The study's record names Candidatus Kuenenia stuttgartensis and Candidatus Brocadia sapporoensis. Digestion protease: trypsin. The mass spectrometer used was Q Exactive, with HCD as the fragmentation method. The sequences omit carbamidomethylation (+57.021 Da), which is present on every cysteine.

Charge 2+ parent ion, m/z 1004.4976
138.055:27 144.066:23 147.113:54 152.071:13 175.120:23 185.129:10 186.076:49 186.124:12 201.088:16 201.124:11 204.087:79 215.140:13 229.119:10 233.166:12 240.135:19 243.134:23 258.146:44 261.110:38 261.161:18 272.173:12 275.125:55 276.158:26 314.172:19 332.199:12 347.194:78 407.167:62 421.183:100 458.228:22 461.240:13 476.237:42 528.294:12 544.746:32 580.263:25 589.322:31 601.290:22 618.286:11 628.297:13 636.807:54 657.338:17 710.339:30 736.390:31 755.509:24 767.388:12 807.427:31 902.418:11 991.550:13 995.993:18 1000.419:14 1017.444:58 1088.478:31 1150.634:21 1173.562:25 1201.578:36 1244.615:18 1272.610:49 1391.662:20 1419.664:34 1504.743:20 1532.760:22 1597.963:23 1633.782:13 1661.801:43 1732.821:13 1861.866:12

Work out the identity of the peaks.
147.113 (y1 +K), 276.158 (y2 +E), 347.194 (y3 +A), 476.237 (y4 +E), 589.322 (y5 +L), 736.390 (y6 +F), 807.427 (y7 +A), 991.550 (y9 +AI), 528.294 (b4), 657.338 (b5 +E), 902.418 (b7 +MN), 1017.444 (b8 +D), 1088.478 (b9 +A), 544.746 (b9++), 1201.578 (b10 +I), 601.290 (b10++), 1272.610 (b11 +A), 636.807 (b11++), 1419.664 (b12 +F), 710.339 (b12++), 1532.760 (b13 +L), 1661.801 (b14 +E), 1732.821 (b15 +A), 1861.866 (b16 +E), 258.146 (y2-H2O), 458.228 (y4-H2O), 1000.419 (b8-NH3), 628.297 (b11-NH3++), 1244.615 (a11), 995.993 (precursor-NH3++), 185.129 (internal AI), 201.088 (internal EA), 215.140 (internal LE-CO), 233.166 (internal FL-CO), 243.134 (internal LE), 261.161 (internal FL), 314.172 (internal LEA), 332.199 (internal IAF), 461.240 (internal AFLE)

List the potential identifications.
RKNEEMNDAIAFLEAEK
Chance of being right: 99%
Other candidates: n/a

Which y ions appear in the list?
y1, y2, y3, y4, y5, y6, y7 and y9.

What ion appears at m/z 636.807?
That's b11++ at m/z 636.807, in other words the first 11 residues (RKNEEMNDAIA), charge 2+.